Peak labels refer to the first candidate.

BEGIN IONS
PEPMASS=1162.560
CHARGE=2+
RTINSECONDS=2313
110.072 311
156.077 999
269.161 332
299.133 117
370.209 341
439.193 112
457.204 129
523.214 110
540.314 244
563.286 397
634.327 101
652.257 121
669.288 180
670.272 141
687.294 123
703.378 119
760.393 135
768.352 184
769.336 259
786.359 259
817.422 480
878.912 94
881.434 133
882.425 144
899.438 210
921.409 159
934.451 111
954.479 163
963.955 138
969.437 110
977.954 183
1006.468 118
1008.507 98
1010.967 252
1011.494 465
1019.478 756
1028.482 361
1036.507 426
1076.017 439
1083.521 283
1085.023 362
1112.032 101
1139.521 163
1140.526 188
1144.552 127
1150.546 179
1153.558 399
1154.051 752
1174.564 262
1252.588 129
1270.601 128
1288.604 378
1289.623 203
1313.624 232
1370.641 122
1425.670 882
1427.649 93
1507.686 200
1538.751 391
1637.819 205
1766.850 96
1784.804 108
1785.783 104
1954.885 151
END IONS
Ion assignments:
156.077 y1 +H
269.161 y2 +I
370.209 y3 +T
540.314 y5 +GL
703.378 y6 +Y
760.393 y7 +G
817.422 y8 +G
954.479 y9 +H
1011.494 y10 +G
1174.564 y11 +Y
1288.604 y12 +N
1425.670 y13 +H
1538.751 y14 +I
1637.819 y15 +V
1766.850 y16 +E
934.451 y17++ +T
1083.521 y20++ +PSN
1112.032 y21++ +G
457.204 b5
687.294 b7 +TE
786.359 b8 +V
899.438 b9 +I
1036.507 b10 +H
1150.546 b11 +N
1313.624 b12 +Y
1370.641 b13 +G
1507.686 b14 +H
1784.804 b17 +GGY
921.409 b18++ +G
1954.885 b19 +L
977.954 b19++
1028.482 b20++ +T
1085.023 b21++ +I
1270.601 y12-H2O
439.193 b5-H2O
669.288 b7-H2O
670.272 b7-NH3
768.352 b8-H2O
769.336 b8-NH3
881.434 b9-H2O
882.425 b9-NH3
1019.478 b10-NH3
969.437 b19-NH3++
1076.017 b21-H2O++
1008.507 a10
1153.558 p-H2O++
1154.051 p-NH3++
299.133 int PSN
110.072 imm(H)
Ranking: {"TGPSNTEVIHNYGHGGYGLTIH": 0.99}
Elemental formula: C102H150N30O33; Theoretical neutral mass: 2323.0982 Da; Cleavages seen: 19 of 21; Protein's organism: Homo sapiens

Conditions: Species sampled: Homo sapiens. Fragment ions were generated by HCD.